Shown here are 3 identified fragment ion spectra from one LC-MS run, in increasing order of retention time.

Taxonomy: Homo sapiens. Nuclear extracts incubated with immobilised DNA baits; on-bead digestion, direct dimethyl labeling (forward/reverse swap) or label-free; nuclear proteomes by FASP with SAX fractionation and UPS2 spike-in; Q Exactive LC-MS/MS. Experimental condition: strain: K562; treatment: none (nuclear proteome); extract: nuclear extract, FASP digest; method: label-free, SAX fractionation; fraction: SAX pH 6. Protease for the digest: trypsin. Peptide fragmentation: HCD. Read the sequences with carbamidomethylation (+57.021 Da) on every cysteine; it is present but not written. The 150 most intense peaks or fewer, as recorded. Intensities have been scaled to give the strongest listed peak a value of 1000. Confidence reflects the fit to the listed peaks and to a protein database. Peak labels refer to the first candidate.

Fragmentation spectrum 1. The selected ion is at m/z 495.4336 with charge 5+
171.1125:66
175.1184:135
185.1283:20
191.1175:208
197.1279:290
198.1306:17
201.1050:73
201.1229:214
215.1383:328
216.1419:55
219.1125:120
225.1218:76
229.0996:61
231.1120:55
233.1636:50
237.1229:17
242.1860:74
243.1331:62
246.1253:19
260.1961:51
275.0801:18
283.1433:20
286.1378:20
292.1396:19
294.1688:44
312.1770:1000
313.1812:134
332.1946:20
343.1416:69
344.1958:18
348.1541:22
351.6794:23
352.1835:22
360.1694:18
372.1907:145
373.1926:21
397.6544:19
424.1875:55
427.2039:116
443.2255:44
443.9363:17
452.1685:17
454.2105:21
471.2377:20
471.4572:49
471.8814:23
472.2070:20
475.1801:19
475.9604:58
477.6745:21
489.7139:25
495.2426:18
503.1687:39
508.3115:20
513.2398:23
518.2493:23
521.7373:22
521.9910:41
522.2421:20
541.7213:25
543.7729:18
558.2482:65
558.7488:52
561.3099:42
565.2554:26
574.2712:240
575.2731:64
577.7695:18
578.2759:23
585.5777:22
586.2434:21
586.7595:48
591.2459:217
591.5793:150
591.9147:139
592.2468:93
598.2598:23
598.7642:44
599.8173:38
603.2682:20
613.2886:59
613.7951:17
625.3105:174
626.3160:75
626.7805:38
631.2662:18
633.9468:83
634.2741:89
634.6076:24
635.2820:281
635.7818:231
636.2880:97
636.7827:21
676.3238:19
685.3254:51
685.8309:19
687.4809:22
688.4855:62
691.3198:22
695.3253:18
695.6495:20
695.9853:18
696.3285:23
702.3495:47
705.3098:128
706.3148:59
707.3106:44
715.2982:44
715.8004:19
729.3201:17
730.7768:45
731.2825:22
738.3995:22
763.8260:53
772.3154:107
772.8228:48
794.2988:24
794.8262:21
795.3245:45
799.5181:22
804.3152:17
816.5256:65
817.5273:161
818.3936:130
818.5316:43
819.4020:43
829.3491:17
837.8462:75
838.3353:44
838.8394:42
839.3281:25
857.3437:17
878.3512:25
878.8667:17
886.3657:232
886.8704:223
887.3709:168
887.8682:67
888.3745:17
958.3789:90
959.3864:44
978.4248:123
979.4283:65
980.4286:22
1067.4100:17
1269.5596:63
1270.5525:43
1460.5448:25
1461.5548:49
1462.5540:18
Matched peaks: y_1+ +R at 175.1184 | y_2+ +H at 312.1770 | y_3+ +D at 427.2039 | y_4+ +F at 574.2712 | y_5+ +M at 705.3098 | y_6+ +L at 818.3936 | y_7+ +C at 978.4248 | y_7++ at 489.7139 | y_8++ +H at 558.2482 | y_9++ +G at 586.7595 | y_10+ +P at 1269.5596 | y_10++ at 635.2820 | y_11++ +C at 715.2982 | y_12++ +N at 772.3154 | y_13++ +M at 837.8462 | y_14++ +P at 886.3657 | y_14+++ at 591.2459 | y_15+++ +K at 633.9468 | b_2+ +EL at 243.1331 | y_2-H2O+ at 294.1688 | b_2-H2O+ at 225.1218 | b_3-H2O+ at 372.1907 | b_4-H2O+ at 443.2255 | a_2+ at 215.1383 | int(AL) at 185.1283 | int(FA-CO) at 191.1175 | int(PM-CO) at 201.1050 | int(FA) at 219.1125 | int(PM) at 229.0996 | int(LK) at 242.1860 | int(NC) at 275.0801 | int(PGH) at 292.1396 | int(LFA) at 332.1946 | int(PMN) at 343.1416 | int(CPGH) at 452.1685 | int(KPMN) at 471.2377 | int(PMNC) at 503.1687 | int(PGHCL) at 565.2554 | a_2+ isotope at 216.1419 | y_2+ isotope at 313.1812 | b_3-H2O+ isotope at 373.1926 | y_8++ isotope at 558.7488 | y_4+ isotope at 575.2731 | y_14+++ isotope at 591.5793 | y_14+++ 2nd isotope at 591.9147 | y_14+++ 3rd isotope at 592.2468 | y_10++ isotope at 635.7818 | y_10++ 2nd isotope at 636.2880 | y_5+ isotope at 706.3148 | y_11++ isotope at 715.8004 | y_12++ isotope at 772.8228 | y_6+ isotope at 819.4020 | y_14++ isotope at 886.8704 | y_14++ 2nd isotope at 887.3709 | y_14++ 3rd isotope at 887.8682 | y_7+ isotope at 979.4283 | y_7+ 2nd isotope at 980.4286 | y_10+ isotope at 1270.5525
Call: ELFALKPMNCPGHCLMFDHR
Match confidence: 0.99
PTMs: only the fixed ones
Bonds covered: 16 of 19
Protein match: Threonine--tRNA ligase 1, cytoplasmic (TARS1, P26639)

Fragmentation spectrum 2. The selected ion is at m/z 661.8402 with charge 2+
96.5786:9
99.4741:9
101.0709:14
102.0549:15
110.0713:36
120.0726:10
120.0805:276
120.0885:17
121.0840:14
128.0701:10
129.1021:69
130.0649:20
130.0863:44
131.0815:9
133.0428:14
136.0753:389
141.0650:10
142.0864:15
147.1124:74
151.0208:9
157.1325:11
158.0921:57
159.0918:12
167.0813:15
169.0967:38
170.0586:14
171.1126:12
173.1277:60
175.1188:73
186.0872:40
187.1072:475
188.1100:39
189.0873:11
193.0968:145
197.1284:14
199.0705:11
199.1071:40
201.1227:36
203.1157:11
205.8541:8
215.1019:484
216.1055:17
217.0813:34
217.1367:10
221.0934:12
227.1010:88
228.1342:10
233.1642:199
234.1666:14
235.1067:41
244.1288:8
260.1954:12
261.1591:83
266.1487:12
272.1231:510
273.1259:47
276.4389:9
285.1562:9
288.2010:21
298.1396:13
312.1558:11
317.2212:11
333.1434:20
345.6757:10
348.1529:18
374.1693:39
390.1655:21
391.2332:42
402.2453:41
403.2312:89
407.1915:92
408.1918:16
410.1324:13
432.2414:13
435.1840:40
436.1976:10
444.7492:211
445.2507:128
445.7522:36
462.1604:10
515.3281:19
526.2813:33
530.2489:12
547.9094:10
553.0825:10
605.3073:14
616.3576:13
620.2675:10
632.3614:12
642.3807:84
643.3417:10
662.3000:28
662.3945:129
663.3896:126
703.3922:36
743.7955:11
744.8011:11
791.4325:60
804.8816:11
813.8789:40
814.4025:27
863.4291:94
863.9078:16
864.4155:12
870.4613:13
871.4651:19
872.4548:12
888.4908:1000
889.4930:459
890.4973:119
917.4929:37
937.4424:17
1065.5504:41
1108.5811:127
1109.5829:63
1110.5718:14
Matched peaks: y_1+ +R at 175.1188 | y_2+ +I at 288.2010 | y_3+ +N at 402.2453 | y_4+ +L at 515.3281 | y_6+ +EF at 791.4325 | y_7+ +P at 888.4908 | y_7++ at 444.7492 | y_8++ +Y at 526.2813 | y_9+ +G at 1108.5811 | b_2+ +DV at 215.1019 | b_3+ +G at 272.1231 | b_4+ +Y at 435.1840 | y_1-NH3+ at 158.0921 | y_7-NH3+ at 871.4651 | a_2+ at 187.1072 | a_3+ at 244.1288 | a_4+ at 407.1915 | int(GY-CO) at 193.0968 | int(PE-CO) at 199.1071 | int(GY) at 221.0934 | int(PE) at 227.1010 | int(LN) at 228.1342 | int(FL-CO) at 233.1642 | int(FL) at 261.1591 | int(PEF) at 374.1693 | int(YPE) at 390.1655 | Imm-E at 102.0549 | Imm-F at 120.0805 | Imm-Y at 136.0753 | Imm-F isotope at 121.0840 | a_2+ isotope at 188.1100 | b_2+ isotope at 216.1055 | int(FL-CO) isotope at 234.1666 | b_3+ isotope at 273.1259 | a_4+ isotope at 408.1918 | y_7++ isotope at 445.2507 | y_7++ 2nd isotope at 445.7522 | y_7+ isotope at 889.4930 | y_7+ 2nd isotope at 890.4973 | y_9+ isotope at 1109.5829
Call: DVGYPEFLNIR
Match confidence: 0.99
PTMs: none
Bonds covered: 8 of 10
Protein match: Ubiquitin carboxyl-terminal hydrolase 36 (USP36, Q9P275)

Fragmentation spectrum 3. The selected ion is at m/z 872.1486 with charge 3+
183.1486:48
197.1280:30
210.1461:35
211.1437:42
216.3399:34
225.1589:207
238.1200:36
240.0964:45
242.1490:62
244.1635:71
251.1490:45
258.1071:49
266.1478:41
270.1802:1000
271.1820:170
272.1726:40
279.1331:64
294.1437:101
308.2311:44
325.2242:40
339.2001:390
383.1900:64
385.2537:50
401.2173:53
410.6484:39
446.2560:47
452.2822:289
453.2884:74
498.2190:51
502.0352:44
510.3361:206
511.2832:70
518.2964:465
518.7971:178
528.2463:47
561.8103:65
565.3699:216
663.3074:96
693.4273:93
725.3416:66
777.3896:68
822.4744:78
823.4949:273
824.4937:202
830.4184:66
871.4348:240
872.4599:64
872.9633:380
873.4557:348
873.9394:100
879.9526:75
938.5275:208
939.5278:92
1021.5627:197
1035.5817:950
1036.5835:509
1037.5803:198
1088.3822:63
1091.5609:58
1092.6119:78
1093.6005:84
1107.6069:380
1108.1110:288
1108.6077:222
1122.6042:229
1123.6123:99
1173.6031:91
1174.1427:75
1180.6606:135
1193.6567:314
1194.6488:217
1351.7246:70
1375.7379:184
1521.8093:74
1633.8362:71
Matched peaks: y_4+ at 510.3361 | y_7+ +AEI at 823.4949 | y_8+ +N[Deamidated] at 938.5275 | y_9+ +P at 1035.5817 | y_9++ at 518.2964 | y_10+ +S at 1122.6042 | y_10++ at 561.8103 | y_11+ +A at 1193.6567 | y_14+ +EQA at 1521.8093 | y_20++ at 1107.6069 | b_3+ +AVV at 270.1802 | b_4+ +M at 401.2173 | y_13-NH3+ at 1375.7379 | int(PL-CO) at 183.1486 | int(PL) at 211.1437 | int(QE-H2O) at 240.0964 | int(LQ) at 242.1490 | int(IH) at 251.1490 | int(QE) at 258.1071 | int(PLQ) at 339.2001 | int(PLQL) at 452.2822 | int(PLQLI) at 565.3699 | int(PN[Deamidated]AEIH) at 663.3074 | int(PLQLIQ) at 693.4273 | b_3+ isotope at 271.1820 | int(PLQL) isotope at 453.2884 | y_9++ isotope at 518.7971 | y_7+ isotope at 824.4937 | y_8+ isotope at 939.5278 | y_9+ isotope at 1036.5835 | y_9+ 2nd isotope at 1037.5803 | y_20++ isotope at 1108.1110 | y_20++ 2nd isotope at 1108.6077 | y_10+ isotope at 1123.6123
Call: AVVMPLQLIQEQAASPN[Deamidated]AEIHILK
Match confidence: 0.90
PTMs: deamidation on N17
Bonds covered: 9 of 23
Protein match: Kinesin-like protein KIF22 (KIF22, Q14807)